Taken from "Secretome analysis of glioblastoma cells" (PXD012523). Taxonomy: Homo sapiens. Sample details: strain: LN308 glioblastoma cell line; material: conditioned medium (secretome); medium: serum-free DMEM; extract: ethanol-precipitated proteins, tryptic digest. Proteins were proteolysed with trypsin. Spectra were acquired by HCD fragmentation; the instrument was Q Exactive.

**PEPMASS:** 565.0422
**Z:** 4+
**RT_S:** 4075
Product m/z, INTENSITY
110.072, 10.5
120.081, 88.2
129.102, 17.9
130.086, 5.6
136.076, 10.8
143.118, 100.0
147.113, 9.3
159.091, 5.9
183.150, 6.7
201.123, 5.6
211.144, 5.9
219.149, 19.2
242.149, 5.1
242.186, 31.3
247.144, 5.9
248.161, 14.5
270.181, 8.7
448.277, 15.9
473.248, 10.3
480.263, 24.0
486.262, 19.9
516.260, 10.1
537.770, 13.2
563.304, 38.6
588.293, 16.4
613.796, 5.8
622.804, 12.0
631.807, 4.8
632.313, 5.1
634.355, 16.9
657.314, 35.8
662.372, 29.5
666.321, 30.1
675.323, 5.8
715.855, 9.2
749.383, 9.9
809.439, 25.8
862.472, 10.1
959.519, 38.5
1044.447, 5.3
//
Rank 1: (cam)-LVSNHSLHETSSVFVDSLTK (about even, 60%)
Ions assigned:
110.072,Imm-H
120.081,Imm-F
129.102,y1-H2O
130.086,y1-NH3
143.118,a1
147.113,y1
201.123,int. SL
219.149,int. VF-CO
242.186,a2
247.144,int. VF
248.161,y2
270.181,b2
448.277,y4
473.248,b8²⁺
537.770,b9²⁺
563.304,y5
588.293,b10²⁺
622.804,b11-H2O²⁺
631.807,b11²⁺
632.313,b11²⁺ isotope
662.372,y6
666.321,b12-H2O²⁺
675.323,b12²⁺
715.855,b13-H2O²⁺
809.439,y7